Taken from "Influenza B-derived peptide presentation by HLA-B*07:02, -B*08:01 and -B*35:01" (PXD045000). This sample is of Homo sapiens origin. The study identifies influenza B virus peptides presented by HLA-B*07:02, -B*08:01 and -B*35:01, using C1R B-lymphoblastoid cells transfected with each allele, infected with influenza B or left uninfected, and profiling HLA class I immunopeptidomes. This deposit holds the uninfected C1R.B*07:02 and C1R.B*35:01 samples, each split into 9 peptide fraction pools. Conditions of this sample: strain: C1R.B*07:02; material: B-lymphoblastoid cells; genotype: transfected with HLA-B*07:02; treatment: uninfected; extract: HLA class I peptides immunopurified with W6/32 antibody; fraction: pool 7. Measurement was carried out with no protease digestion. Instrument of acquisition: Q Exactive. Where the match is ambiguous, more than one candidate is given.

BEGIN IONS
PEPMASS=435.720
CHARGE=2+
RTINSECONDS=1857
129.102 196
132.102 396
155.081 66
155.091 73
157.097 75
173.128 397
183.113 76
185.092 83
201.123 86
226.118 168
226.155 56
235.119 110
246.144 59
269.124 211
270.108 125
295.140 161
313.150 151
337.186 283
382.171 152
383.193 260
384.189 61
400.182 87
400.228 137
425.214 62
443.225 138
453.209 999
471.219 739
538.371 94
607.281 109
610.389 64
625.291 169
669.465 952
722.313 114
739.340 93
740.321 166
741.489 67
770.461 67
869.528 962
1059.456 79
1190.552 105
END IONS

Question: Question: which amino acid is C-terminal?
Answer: The residue is leucine or isoleucine (L/I).

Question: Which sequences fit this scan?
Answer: SPQSAPGNL
Probability correct: 0.98

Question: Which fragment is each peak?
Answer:
  132.102 y1
  246.144 y2
  185.092 b2
  313.150 b3
  400.182 b4
  471.219 b5
  625.291 b7
  739.340 b8
  383.193 y4-NH3
  295.140 b3-H2O
  382.171 b4-H2O
  453.209 b5-H2O
  607.281 b7-H2O
  722.313 b8-NH3
  157.097 a2
  443.225 a5
  155.081 int PG
  226.118 int PQ
  269.124 int PGN
  384.189 int PQSA

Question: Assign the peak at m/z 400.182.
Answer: m/z 400.182 corresponds to b4, i.e. the first 4 residues (SPQS), charge 1+.